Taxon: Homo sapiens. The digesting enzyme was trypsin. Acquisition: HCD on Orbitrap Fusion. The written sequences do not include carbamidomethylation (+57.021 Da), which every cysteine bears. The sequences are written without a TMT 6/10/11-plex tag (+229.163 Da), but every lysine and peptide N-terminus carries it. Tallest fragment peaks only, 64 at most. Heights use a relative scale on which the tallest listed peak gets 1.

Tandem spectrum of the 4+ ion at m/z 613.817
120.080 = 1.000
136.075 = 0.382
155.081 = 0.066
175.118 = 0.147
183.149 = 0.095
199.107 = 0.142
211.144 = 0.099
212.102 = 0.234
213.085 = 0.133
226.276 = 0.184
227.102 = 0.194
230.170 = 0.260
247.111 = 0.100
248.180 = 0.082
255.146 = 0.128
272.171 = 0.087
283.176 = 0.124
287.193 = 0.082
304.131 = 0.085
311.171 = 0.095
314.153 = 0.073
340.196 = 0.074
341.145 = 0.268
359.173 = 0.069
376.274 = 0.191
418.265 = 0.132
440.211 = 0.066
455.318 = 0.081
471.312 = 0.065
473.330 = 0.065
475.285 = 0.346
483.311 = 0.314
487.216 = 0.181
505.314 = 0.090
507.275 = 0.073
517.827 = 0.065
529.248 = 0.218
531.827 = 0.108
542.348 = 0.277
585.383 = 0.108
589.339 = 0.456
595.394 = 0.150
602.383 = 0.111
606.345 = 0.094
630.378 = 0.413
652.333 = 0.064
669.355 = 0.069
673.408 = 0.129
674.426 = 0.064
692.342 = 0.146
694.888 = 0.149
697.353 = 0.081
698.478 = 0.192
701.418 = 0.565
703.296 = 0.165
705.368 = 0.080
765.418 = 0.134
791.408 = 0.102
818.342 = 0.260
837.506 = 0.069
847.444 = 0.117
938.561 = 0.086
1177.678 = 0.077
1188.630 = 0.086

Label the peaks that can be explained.
175.118: y1+, 272.171: y2+, 529.248: y4+, 818.342: y7+, 585.383: b3+, 418.265: b5++, 475.285: b6++, 531.827: b7++, 1177.678: b8+, 589.339: b8++, 694.888: b10++, 255.146: y2-NH3+, 359.173: internal-PNF, 440.211: internal-NIDP, 120.080: imm F, 230.170: intact tag

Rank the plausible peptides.
IELLHNIDPNFVDSSPCPR
Estimated probability: 0.99